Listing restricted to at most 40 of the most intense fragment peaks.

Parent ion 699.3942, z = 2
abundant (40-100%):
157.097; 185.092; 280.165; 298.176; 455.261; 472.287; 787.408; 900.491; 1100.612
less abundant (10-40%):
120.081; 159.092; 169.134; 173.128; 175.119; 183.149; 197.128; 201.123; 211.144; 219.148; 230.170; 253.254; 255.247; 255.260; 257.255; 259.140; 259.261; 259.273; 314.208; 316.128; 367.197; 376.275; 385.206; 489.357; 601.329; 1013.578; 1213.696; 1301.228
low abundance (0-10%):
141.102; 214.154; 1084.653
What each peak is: 157.10 a2, 472.29 y4, 185.09 b2, 787.41 y6, 280.17 b3-H2O, 900.49 y7, 1100.61 y9, 298.18 b3, 455.26 y4-NH3, 175.12 y1, 367.20 b4-H2O, 1013.58 y8, 259.14 y2-NH3, 1213.70 y10, 183.15 int. PL-CO, 159.09 imm. W, 201.12 int. LS, 169.13 int. PV-CO, 197.13 int. PV, 211.14 int. PL, 385.21 b4, 601.33 y5, 173.13 int. LS-CO, 314.21 int. LSI, 316.13 int. WE
Potential peptides:
- SPLSIIWEPVTR, very strong
Molecular formula: C65H104N16O18
Calculated monoisotopic mass: 1396.7715 Da

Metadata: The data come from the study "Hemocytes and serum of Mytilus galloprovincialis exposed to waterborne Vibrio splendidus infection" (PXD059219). The analysed material came from Mytilus galloprovincialis. Recorded for this sample: run type: fraction series; material: hemocytes; tmt mix: 5 control and 5 Vibrio splendidus infected pools; fraction: high pH fraction 5. Protease for the digest: trypsin. Analysis was carried out on LTQ Orbitrap Elite.